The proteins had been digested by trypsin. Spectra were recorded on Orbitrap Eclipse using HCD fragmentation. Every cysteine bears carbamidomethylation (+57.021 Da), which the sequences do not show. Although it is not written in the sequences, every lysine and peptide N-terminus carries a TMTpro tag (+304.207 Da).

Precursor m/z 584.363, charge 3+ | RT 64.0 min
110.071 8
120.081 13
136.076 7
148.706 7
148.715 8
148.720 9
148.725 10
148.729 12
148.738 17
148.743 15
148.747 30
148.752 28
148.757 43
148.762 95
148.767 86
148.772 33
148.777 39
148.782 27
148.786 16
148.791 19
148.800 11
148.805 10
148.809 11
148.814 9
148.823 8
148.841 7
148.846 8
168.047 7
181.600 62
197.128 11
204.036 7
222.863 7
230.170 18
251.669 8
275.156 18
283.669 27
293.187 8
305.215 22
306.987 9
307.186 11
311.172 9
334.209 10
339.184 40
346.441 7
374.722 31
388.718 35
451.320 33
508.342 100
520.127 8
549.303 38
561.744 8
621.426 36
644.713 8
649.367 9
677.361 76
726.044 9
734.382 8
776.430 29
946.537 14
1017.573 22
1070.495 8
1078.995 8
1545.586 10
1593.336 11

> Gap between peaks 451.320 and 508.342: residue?
The difference is 57.022, which corresponds to glycine (G), residue mass 57.021.

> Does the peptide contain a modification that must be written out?
Yes, record oxidation on M2.

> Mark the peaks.
mz,ion
451.320,y1
508.342,y2
621.426,y3
549.303,b2
677.361,b3
776.430,b4
946.537,b6
1017.573,b7
649.367,a3
305.215,tag ion

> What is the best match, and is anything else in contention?
PM[+15.9949]QVIGALIGK (confidence 0.95); P[+15.9949]MQVIGALIGK (confidence 0.05)
Localization is not certain.